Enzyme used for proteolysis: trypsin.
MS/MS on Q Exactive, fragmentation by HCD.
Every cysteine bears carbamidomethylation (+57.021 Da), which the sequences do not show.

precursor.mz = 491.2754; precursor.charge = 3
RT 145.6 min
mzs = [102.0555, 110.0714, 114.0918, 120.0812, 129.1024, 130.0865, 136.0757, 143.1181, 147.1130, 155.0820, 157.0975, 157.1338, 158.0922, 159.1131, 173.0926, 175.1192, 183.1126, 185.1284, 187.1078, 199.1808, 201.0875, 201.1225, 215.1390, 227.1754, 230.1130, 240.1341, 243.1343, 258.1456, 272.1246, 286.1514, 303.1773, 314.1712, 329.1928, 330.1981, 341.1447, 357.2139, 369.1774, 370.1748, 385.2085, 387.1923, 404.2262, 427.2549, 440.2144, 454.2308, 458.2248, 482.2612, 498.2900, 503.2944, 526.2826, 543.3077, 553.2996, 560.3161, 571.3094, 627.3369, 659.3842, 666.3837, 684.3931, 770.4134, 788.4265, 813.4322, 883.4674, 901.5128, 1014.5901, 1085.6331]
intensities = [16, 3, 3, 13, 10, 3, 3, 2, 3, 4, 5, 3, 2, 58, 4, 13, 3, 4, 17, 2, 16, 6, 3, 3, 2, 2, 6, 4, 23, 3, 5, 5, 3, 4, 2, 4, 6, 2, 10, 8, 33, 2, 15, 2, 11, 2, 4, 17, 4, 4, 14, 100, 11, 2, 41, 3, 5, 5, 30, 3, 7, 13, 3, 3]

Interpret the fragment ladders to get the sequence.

Precursor record: m/z 491.2754 | charge 3+ | neutral mass 1470.804 Da.

y-ion ladder, read starting at the C-terminus, from H2O plus a proton (19.018):
y1 175.1192: +156.1014 = R
y2 303.1773: +128.0581 = Q
y3 404.2262: +101.0489 = T
y4 503.2944: +99.0682 = V
y5 560.3161: +57.0217 = G
y6 659.3842: +99.0681 = V
y7 788.4265: +129.0423 = E
y8 901.5128: +113.0863 = L/I
y9 1014.5901: +113.0773 = L/I
y10 1085.6331: +71.0430 = A
From the final y ion to the full peptide (MH+): 386.18 = a gap of unknown composition

The b ladder begins at 1.007 (a proton) and is read from the N-terminus:
b2 187.1078: +186.1005 = a gap consistent with S + V
b3 258.1456: +71.0378 = A
b4 387.1923: +129.0467 = E
b5 458.2248: +71.0325 = A
b6 571.3094: +113.0846 = L/I
b7 684.3931: +113.0837 = L/I
b8 813.4322: +129.0391 = E

What the steps support is [gap 186.1005]AEALLEVGVTQR; they leave the rest open. Read L as L or I.

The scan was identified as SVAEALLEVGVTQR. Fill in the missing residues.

Gap 186.1005 -> SV (186.100)
The peptide's calculated mass is 1470.804 Da.

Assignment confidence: 99%
Labelled peaks: [(560.3161, "y5"), (159.1131, "a2"), (659.3842, "y6"), (404.2262, "y3"), (788.4265, "y7"), (272.1246, "internal-AEA"), (187.1078, "b2"), (503.2944, "y4"), (102.0555, "Imm-E"), (201.0875, "internal-AE"), (440.2144, "b5-H2O"), (553.2996, "b6-H2O"), (901.5128, "y8"), (175.1192, "y1"), (571.3094, "b6"), (458.2248, "b5"), (129.1024, "internal-VG-CO"), (385.2085, "internal-AEAL"), (387.1923, "b4"), (243.1343, "internal-LE"), (369.1774, "b4-H2O"), (201.1225, "internal-VT"), (770.4134, "y7-H2O"), (303.1773, "y2"), (157.0975, "internal-VG"), (684.3931, "b7"), (314.1712, "internal-EAL"), (330.1981, "y6^2+"), (357.2139, "internal-VGVT"), (173.0926, "internal-AE-CO"), (258.1456, "b3"), (185.1284, "internal-AL"), (1085.6331, "y10"), (183.1126, "internal-VT-H2O"), (666.3837, "b7-H2O"), (227.1754, "internal-LL"), (286.1514, "y2-NH3"), (1014.5901, "y9"), (157.1338, "internal-AL-CO"), (813.4322, "b8"), (215.1390, "internal-LE-CO"), (427.2549, "internal-EALL"), (240.1341, "b3-H2O"), (230.1130, "internal-TQ"), (199.1808, "internal-LL-CO"), (158.0922, "y1-NH3")]